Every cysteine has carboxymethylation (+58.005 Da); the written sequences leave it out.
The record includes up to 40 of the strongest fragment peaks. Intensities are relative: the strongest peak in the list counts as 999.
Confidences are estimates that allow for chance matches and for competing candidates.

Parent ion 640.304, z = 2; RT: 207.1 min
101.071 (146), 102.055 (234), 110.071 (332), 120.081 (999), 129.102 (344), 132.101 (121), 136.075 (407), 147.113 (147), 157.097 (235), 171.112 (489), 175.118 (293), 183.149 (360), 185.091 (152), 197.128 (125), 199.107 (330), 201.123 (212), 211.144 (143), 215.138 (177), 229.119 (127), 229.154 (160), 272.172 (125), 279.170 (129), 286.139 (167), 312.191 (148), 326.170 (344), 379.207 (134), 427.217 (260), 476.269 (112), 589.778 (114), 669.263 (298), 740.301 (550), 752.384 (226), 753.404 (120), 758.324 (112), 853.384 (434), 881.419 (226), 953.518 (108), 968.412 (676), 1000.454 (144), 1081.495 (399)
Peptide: TPLDLACEFGR - 99%
Molecular formula: C55H86N14O19S | Backbone bonds with an ion: 8 of 10 | Measured neutral mass: 1278.593 Da | Order not shown by the fragments: C7-E8, F9-G10
Annotation: imm(E) (102.055), imm(F) (120.081), a2+ (171.112), y1+ (175.118), internal PL-CO (183.149), b2+ (199.107), internal LD-CO (201.123), internal PL (211.144), internal LD (229.119), b3+ (312.191), internal PLD (326.170), y3+ (379.207), b4+ (427.217), y10++ (589.778), y5+ (669.263), y6+ (740.301), y7+ (853.384), y8+ (968.412), y9+ (1081.495)

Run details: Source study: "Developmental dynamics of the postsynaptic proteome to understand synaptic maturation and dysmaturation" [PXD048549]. The study covers Callithrix jacchus and Mus musculus. Digested with trypsin. The fragmentation method was HCD, and the measurements were made on Q Exactive HF-X.